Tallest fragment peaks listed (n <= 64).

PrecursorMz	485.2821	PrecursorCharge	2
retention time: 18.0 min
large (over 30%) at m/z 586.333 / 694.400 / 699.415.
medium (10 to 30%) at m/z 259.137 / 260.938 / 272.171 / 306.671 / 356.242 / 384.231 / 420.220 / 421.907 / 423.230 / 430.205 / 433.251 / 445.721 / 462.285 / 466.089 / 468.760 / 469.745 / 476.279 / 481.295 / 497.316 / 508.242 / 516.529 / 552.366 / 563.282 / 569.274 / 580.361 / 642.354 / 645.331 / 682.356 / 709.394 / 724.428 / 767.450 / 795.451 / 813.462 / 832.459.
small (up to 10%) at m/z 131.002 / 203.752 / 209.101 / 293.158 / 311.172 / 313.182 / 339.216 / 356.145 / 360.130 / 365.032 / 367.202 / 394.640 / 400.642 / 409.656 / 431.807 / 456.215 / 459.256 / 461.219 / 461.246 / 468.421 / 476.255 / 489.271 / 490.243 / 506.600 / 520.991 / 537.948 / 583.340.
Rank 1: [+57.0215]-GRIPVNTR
Confidence: 70%
Other possibilities: none in contention
Measured neutral mass: 968.550 Da
Ions assigned:
259.137 → y(2)-17
311.172 → PVN internal
356.242 → a(3)
367.202 → b(3)-17
384.231 → b(3)
476.279 → parent-18(2+)
481.295 → b(4)
489.271 → y(4)
552.366 → a(5)
580.361 → b(5)
586.333 → y(5)
694.400 → b(6)
699.415 → y(6)
767.450 → a(7)
795.451 → b(7)

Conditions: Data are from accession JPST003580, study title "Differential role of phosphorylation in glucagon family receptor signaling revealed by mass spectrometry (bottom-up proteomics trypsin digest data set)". The analysed material came from Homo sapiens. The sample: strain: FreeStyle 293-F; material: cells; treatment: biotinylated GCGR agonist; dose: 1 µM; time: 10 min. Proteolysis was carried out with trypsin.